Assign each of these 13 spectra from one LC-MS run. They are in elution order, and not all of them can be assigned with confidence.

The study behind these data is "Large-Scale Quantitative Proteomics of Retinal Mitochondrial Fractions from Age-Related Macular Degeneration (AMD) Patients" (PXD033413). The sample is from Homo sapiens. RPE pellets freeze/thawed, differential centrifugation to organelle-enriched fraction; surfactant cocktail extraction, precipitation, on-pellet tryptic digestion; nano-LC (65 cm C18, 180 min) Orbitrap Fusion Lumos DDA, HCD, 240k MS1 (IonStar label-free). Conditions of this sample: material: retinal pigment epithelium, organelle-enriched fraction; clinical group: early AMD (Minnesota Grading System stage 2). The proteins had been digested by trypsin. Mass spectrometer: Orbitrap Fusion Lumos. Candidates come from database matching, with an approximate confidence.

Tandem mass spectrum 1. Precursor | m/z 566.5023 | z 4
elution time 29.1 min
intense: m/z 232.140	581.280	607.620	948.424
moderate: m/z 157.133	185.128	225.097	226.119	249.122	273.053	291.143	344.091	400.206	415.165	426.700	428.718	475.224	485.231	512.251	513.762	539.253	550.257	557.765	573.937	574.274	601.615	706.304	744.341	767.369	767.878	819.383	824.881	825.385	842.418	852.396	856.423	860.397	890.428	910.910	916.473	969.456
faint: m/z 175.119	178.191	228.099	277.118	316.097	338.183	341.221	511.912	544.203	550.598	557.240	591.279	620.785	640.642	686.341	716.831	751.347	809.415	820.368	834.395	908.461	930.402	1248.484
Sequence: C[+39.9949]EAVTADSRPHSPQYPHDGR
Est. probability: 0.75
Observed mass: 2261.980 Da
Fragment ions: 175.119 y1+, 225.097 int. HS, 226.119 int. PQ, 232.140 y2+, 273.053 b2+, 291.143 y5++, 316.097 a3+, 344.091 b3+, 485.231 y8++, 511.912 y13+++, 512.251 y13+++ M+1, 544.203 b5+, 550.257 y14+++, 573.937 y15+++, 574.274 y15+++ M+1, 581.280 y5+, 607.620 y16+++, 640.642 y17+++, 744.341 y6+, 767.369 y13++, 824.881 y14++, 825.385 y14++ M+1, 860.397 y15++, 969.456 y8+

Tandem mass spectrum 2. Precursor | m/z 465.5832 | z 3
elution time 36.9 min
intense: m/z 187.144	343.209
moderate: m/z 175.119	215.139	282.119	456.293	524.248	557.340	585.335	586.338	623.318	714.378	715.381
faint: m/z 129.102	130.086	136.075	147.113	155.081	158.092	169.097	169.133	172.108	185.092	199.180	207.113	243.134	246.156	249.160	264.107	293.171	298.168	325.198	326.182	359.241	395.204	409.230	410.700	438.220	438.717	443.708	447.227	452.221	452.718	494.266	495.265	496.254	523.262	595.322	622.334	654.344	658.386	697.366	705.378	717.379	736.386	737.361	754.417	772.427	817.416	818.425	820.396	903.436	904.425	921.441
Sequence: SGHLQ[+0.9840]VNTTLPAR
Est. probability: 0.95
Modified residues: deamidation on Q5
Monoisotopic mass: 1393.7314 Da
Bonds covered: 10 of 12
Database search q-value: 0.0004
Observed mass: 1393.728 Da
Fragment ions: 158.092 y1-NH3+, 169.097 int. PA, 172.108 y3++, 175.119 y1+, 187.144 int. TL-CO, 215.139 int. TL, 243.134 int. LQ[+0.9840], 246.156 y2+, 264.107 b3-H2O+, 282.119 b3+, 325.198 y3-H2O+, 326.182 y3-NH3+, 343.209 y3+, 395.204 b4+, 410.700 b8-H2O++, 456.293 y4+, 496.254 a5+, 524.248 b5+, 557.340 y5+, 595.322 a6+, 623.318 b6+, 658.386 y6+, 737.361 b7+, 754.417 y7-H2O+, 772.427 y7+, 820.396 b8-H2O+, 921.441 b9-H2O+

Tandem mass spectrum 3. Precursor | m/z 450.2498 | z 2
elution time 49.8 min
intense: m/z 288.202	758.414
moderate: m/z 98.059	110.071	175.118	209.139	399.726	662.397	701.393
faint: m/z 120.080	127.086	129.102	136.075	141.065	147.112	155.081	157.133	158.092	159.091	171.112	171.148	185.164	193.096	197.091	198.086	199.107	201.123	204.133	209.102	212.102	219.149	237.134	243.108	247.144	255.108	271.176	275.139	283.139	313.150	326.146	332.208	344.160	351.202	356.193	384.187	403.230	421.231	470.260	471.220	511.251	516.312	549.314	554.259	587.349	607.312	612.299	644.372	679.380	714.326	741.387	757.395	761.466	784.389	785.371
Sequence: NLSS[-18.0106]LDLR
Est. probability: 0.40
Other candidates: NLS[-18.0106]SLDLR (confidence 0.30)
The site of the modification is ambiguous.
Observed mass: 898.485 Da
Fragment ions (best match): 158.092 y1-NH3+, 175.118 y1+, 271.176 y2-NH3+, 288.202 y2+, 356.193 a4+, 384.187 b4+, 403.230 y3+, 516.312 y4+, 612.299 b6+

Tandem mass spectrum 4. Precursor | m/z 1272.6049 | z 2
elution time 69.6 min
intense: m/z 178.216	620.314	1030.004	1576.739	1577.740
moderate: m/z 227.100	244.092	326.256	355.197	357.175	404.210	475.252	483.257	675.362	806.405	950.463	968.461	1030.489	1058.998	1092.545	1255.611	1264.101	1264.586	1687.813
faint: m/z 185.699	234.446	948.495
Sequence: NELEPEKQPMNAASGAAMSLAGAEK
Est. probability: 0.90
Modified residues: none
Monoisotopic mass: 2543.1996 Da
Bonds covered: 10 of 24
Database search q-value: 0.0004
Observed mass: 2543.195 Da
Peptide ends: one end was not made by the enzyme
Fragment ions: 227.100 int. EP, 244.092 b2+, 355.197 int. PEK, 357.175 b3+, 404.210 y4+, 475.252 y5+, 483.257 int. PEKQ, 675.362 y7+, 806.405 y8+, 948.495 y10+, 950.463 b8-H2O+, 968.461 b8+, 1030.004 y21++, 1092.545 y12+, 1264.101 prec-NH3++, 1576.739 y17+, 1577.740 y17+ M+1

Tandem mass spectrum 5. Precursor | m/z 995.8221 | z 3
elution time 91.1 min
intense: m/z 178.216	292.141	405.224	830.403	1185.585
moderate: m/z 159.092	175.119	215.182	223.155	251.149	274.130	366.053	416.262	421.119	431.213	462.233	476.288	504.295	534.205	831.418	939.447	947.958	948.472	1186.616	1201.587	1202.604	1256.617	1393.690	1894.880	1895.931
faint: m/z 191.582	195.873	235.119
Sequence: GPHLVQSDGTVPFWAHAGNAIPS[+27.9949]SDQIR
Est. probability: 0.20
Other candidates: GPHLVQSDGTVPFWAHAGNAIPSS[+27.9949]DQIR (confidence 0.20)
The site of the modification is ambiguous.
Observed mass: 2984.444 Da
Fragment ions (best match): 159.092 imm W, 175.119 y1+, 223.155 int. HL-CO, 235.119 int. PH, 251.149 int. HL, 274.130 b3-H2O+, 292.141 b3+, 405.224 b4+, 416.262 y3+, 504.295 b5+, 830.403 y7+, 939.447 y17-NH3++, 947.958 y17++, 1185.585 y11+, 1256.617 y12+, 1393.690 y13+

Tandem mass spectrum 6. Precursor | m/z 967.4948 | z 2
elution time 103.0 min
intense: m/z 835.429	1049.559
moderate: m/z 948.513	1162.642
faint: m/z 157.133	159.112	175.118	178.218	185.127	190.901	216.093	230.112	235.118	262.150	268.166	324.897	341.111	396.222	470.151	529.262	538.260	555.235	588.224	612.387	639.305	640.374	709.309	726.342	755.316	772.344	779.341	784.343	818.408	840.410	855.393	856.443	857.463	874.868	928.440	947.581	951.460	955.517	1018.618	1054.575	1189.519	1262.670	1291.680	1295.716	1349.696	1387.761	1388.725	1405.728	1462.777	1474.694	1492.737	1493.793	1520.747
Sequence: LATQS[+27.9949]NEITIPVTFESR
Est. probability: 0.90
Modified residues: formylation on S5
Monoisotopic mass: 1932.9793 Da
Bonds covered: 12 of 16
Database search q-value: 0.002
Observed mass: 1932.975 Da
Fragment ions: 157.133 a2+, 175.118 y1+, 185.127 b2+, 230.112 int. TQ, 262.150 y2+, 268.166 b3-H2O+, 396.222 b4-H2O+, 529.262 b5+, 538.260 y4+, 639.305 y5+, 755.316 b7-NH3+, 772.344 b7+, 818.408 y7-NH3+, 835.429 y7+, 948.513 y8+, 1049.559 y9+, 1162.642 y10+, 1291.680 y11+, 1405.728 y12+, 1520.747 y13+

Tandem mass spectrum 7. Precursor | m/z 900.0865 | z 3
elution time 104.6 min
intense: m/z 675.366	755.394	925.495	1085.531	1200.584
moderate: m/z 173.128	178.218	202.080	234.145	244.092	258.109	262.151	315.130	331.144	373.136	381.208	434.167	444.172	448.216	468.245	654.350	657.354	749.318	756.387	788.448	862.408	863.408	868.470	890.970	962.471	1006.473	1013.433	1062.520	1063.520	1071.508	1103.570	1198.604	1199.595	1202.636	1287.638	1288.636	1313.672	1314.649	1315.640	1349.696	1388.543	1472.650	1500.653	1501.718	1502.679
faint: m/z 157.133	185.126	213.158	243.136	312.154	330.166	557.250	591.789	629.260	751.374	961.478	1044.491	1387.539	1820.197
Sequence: ADQELMTYSHD[-18.0106]NIIC[+57.0215]GITSVSFSK
Est. probability: 0.50
Other candidates: ADQELMT[-18.0106]YSHDNIIC[+57.0215]GITSVSFSK (confidence 0.20); ADQELMTYS[-18.0106]HDNIIC[+57.0215]GITSVSFSK (confidence 0.15)
The site of the modification is ambiguous.
Observed mass: 2697.238 Da
Fragment ions (best match): 234.145 y2+, 315.130 b3+, 331.144 int. IC[+57.0215]G, 373.136 int. DQE, 381.208 y3+, 444.172 b4+, 468.245 y4+, 557.250 b5+, 654.350 y6+, 755.394 y7+, 868.470 y8+, 925.495 y9+, 1071.508 y19++, 1085.531 y10+, 1198.604 y11+, 1387.539 b12+, 1388.543 b12+ M+1, 1472.650 a13+, 1500.653 b13+

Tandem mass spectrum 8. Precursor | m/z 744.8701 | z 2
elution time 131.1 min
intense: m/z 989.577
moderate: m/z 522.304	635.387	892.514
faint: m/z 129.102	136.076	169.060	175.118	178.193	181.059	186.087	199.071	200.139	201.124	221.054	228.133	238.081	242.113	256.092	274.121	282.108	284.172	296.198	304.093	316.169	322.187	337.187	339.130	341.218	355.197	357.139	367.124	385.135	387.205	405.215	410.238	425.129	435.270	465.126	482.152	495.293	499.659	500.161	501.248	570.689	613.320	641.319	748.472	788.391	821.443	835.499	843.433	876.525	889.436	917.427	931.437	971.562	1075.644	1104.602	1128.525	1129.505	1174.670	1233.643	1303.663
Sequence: GQ[-17.0265]SEDPGSLLSLFR
Est. probability: 0.40
Observed mass: 1487.726 Da
Fragment ions: 169.060 b2+, 175.118 y1+, 181.059 int. Q[-17.0265]S-H2O, 199.071 int. Q[-17.0265]S, 201.124 int. SL, 238.081 b3-H2O+, 242.113 int. PGS, 256.092 b3+, 322.187 y2+, 355.197 int. PGSL, 357.139 a4+, 367.124 b4-H2O+, 385.135 b4+, 435.270 y3+, 482.152 b5-H2O+, 495.293 y9++, 500.161 b5+, 522.304 y4+, 635.387 y5+, 748.472 y6+, 835.499 y7+, 892.514 y8+, 971.562 y9-H2O+, 989.577 y9+, 1104.602 y10+, 1233.643 y11+, 1303.663 y12-NH3+

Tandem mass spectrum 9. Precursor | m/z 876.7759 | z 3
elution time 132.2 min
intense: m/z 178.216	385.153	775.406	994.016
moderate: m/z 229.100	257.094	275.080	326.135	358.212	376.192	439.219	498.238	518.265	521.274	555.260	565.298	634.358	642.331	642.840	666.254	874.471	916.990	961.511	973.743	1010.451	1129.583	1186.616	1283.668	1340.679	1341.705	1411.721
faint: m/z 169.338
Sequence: C[+39.9949]LQLGSPGPGPVAAGPGPASVSGLAAGSGR
Est. probability: 0.75
Observed mass: 2627.306 Da
Fragment ions: 229.100 a2+, 257.094 b2+, 376.192 y4+, 385.153 b3+, 498.238 b4+, 518.265 y6+, 555.260 b5+, 565.298 y13++, 642.331 y15++, 775.406 y9+, 874.471 y10+, 916.990 y22++, 961.511 y11+, 994.016 y24++, 1129.583 y13+, 1186.616 y14+, 1283.668 y15+, 1340.679 y16+, 1411.721 y17+

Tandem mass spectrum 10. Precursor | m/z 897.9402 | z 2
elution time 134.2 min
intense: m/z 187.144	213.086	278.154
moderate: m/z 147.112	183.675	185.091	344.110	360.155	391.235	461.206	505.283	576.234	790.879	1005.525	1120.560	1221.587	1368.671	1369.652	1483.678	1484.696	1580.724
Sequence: TIPDFTDNC[+57.0215]LINIMK
Est. probability: 0.99
Modified residues: carbamidomethylation on C9
Monoisotopic mass: 1793.8692 Da
Bonds covered: 10 of 14
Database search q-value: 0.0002
Observed mass: 1793.866 Da
Peptide ends: one end was not made by the enzyme
Fragment ions: 147.112 y1+, 185.091 int. PD-CO, 187.144 a2+, 213.086 int. PD, 278.154 y2+, 360.155 int. PDF, 391.235 y3+, 461.206 int. PDFT, 505.283 y4+, 576.234 int. PDFTD, 790.879 y13++, 1005.525 y8+, 1120.560 y9+, 1221.587 y10+, 1368.671 y11+, 1483.678 y12+, 1580.724 y13+

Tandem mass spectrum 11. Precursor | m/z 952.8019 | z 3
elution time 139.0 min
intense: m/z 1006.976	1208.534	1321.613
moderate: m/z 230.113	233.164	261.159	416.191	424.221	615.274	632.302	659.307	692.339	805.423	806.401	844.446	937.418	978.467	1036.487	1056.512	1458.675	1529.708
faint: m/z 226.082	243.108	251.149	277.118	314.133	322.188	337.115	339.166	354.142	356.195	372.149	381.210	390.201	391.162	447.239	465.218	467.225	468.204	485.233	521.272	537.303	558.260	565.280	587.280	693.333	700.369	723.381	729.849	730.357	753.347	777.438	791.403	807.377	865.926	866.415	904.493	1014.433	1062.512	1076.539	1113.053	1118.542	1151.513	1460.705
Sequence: LFENQLVGPESIAHIGDVMFTGTAD[-18.0106]GR
Est. probability: 0.60
Other candidates: LFENQLVGPESIAHIGDVMFTGT[-18.0106]ADGR (confidence 0.25)
The site of the modification is ambiguous.
Observed mass: 2855.384 Da
Fragment ions (best match): 226.082 int. AD[-18.0106]G, 230.113 int. GTA, 233.164 a2+, 243.108 int. NQ, 251.149 int. HI, 261.159 b2+, 277.118 int. FE, 314.133 int. PES, 322.188 int. IAH, 354.142 int. ENQ-H2O, 356.195 int. NQL, 372.149 int. ENQ, 390.201 b3+, 391.162 int. FEN, 485.233 int. ENQL, 558.260 y6+, 615.274 b5-NH3+, 632.302 b5+, 659.307 y7+, 729.849 y14++, 730.357 y14++ M+1, 844.446 b7+, 937.418 y9+, 978.467 y19++, 1006.976 y20++, 1036.487 y10+, 1056.512 y21++, 1113.053 y22++, 1151.513 y11+, 1208.534 y12+, 1321.613 y13+, 1458.675 y14+, 1529.708 y15+

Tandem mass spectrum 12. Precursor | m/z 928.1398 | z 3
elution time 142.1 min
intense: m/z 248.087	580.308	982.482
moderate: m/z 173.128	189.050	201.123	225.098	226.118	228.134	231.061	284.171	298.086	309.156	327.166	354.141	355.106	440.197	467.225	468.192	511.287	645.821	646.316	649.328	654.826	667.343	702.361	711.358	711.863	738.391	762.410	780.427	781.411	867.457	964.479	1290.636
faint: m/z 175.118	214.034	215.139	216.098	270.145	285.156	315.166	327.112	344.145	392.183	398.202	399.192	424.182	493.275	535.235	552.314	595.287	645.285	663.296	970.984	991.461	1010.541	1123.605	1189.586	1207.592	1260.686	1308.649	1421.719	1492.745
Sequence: SHEILSISDPQTLASVLTAGVQSSLND
Est. probability: 0.99
Modified residues: none
Monoisotopic mass: 2781.4032 Da
Bonds covered: 16 of 26
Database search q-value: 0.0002
Observed mass: 2781.398 Da
Peptide ends: one end was not made by the enzyme
Fragment ions: 173.128 int. LS-CO, 201.123 int. LS, 215.139 int. TL, 216.098 int. QS, 225.098 b2+, 226.118 int. PQ, 228.134 int. VQ, 231.061 y2-NH3+, 248.087 y2+, 285.156 int. GVQ, 309.156 int. PQT-H2O, 315.166 int. VQS, 327.166 int. PQT, 344.145 y3-NH3+, 354.141 b3+, 467.225 b4+, 493.275 int. HEIL, 511.287 int. PQTLA, 535.235 y5+, 552.314 a5+, 580.308 b5+, 595.287 b11-H2O++, 645.285 y6-H2O+, 645.821 b12-H2O++, 646.316 b12-NH3++, 649.328 b6-H2O+, 654.826 b12++, 663.296 y6+, 667.343 b6+, 702.361 b13-H2O++, 711.358 b13++, 711.863 b13++ M+1, 762.410 b7-H2O+, 780.427 b7+, 867.457 b8+, 964.479 b9-H2O+, 982.482 b9+, 991.461 y10+, 1189.586 b11-H2O+, 1207.592 b11+, 1290.636 y13+, 1308.649 b12+, 1421.719 b13+, 1492.745 b14+

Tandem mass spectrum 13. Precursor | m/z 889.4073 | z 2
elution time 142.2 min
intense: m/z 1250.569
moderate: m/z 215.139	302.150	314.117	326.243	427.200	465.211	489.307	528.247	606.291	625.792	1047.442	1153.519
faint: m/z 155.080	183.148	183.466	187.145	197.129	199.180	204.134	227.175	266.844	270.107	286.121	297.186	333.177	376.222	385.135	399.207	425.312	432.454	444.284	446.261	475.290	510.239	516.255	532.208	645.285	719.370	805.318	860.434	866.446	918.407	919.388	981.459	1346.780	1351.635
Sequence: C[+39.9949]GILTPGDDFLC[+57.0215]LEGK
Est. probability: 0.70
Observed mass: 1776.800 Da
Fragment ions: 155.080 int. PG, 187.145 int. LT-CO, 197.129 int. LT-H2O, 199.180 int. IL-CO, 204.134 y2+, 215.139 int. LT, 227.175 int. IL, 270.107 int. PGD, 286.121 a3+, 314.117 b3+, 333.177 y3+, 385.135 int. PGDD, 399.207 a4+, 427.200 b4+, 446.261 y4+, 510.239 b5-H2O+, 528.247 b5+, 606.291 y5+, 625.792 y11++, 645.285 int. PGDDFL, 719.370 y6+, 866.446 y7+, 1153.519 y10+, 1250.569 y11+